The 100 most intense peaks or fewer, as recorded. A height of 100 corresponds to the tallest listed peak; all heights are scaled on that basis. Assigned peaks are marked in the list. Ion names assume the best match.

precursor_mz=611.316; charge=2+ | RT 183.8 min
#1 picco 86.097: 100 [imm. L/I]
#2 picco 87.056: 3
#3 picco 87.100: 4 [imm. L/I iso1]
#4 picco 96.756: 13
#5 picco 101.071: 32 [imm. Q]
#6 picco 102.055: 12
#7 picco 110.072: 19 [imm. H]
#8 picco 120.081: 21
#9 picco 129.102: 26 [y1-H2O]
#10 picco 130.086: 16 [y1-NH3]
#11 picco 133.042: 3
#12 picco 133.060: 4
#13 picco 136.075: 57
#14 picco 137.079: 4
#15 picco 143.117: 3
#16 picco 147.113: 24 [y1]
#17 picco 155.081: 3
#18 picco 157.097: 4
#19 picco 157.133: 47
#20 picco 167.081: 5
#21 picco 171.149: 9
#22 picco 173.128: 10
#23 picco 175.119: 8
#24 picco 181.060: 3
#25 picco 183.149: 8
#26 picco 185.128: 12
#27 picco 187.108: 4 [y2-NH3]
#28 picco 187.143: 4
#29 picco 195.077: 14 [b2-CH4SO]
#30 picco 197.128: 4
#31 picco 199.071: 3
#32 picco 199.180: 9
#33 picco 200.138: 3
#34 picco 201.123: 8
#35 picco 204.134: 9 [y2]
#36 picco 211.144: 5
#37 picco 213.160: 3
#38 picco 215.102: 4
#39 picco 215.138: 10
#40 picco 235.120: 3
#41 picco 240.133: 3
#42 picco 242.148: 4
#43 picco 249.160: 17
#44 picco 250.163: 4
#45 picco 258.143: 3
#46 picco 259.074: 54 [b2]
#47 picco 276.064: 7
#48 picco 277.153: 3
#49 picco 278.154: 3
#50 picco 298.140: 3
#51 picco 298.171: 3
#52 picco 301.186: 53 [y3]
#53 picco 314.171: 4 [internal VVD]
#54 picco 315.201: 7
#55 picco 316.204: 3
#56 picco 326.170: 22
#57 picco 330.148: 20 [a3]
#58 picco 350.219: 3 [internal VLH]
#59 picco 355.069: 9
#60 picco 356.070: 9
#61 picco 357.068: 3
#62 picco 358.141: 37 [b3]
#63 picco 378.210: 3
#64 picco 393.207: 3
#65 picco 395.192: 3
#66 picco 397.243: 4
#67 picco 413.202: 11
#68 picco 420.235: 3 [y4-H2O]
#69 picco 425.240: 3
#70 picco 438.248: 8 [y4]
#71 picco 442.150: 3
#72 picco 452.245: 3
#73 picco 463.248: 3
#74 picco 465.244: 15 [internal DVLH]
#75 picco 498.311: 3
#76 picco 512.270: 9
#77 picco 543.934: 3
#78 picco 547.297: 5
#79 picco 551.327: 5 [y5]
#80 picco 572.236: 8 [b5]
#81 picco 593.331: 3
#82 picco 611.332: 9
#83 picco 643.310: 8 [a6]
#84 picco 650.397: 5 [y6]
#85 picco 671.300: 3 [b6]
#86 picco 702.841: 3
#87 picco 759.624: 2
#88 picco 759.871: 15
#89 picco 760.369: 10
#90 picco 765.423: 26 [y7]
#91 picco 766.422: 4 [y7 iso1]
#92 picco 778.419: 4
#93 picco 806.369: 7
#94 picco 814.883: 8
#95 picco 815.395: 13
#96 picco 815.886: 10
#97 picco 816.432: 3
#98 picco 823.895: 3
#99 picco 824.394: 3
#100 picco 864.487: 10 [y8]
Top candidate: [Gln->pyro-Glu]-QM[Oxidation]VVDVLHPGK [secure]
PTMs: cyclisation to pyroglutamate on the N-terminus and oxidation on M2
Chemical formula: C54H88N14O16S
Monoisotopic mass: 1220.6223 Da
Share of listed intensity explained: 49%
Backbone bonds with an ion: 9 of 10
Observed mass: 1220.617 Da
Residues whose order the peaks leave open: Q1-M2

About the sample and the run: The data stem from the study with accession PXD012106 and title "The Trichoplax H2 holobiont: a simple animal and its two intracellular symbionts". The sample originates from Trichoplax sp. H2. Sample conditions: material: whole animals. The proteins were cleaved with trypsin. Mass spectrometer Q Exactive, fragmentation HCD.